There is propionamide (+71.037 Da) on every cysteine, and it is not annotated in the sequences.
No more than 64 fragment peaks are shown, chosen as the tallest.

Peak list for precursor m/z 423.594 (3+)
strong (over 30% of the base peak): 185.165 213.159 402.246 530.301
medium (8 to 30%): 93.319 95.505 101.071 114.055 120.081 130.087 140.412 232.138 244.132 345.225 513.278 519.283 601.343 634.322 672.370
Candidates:
1) VIVLTAAAQGIGR, probability 0.99
PTMs: none; Explained intensity: 75%; Bond coverage: 7 of 12; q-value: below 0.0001; Protein's organism: Bos taurus; Neutral mass: 1267.760 Da
Assignments:
101.07	Q immonium
185.17	a2
213.16	b2
232.14	y2
345.23	y3
402.25	y4
513.28	y5-NH3
530.30	y5
601.34	y6
672.37	y7

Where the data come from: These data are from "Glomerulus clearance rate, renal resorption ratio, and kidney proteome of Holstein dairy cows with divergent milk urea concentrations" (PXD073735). Species: Bos taurus. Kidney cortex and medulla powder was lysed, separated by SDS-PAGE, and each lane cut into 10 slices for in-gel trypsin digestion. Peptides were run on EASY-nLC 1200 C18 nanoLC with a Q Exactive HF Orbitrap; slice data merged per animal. Sample conditions: strain: German Holstein; material: kidney cortex and medulla; medium: total mixed ration, 15% crude protein. Digestion of the proteins employed trypsin. These spectra were measured on Q Exactive HF.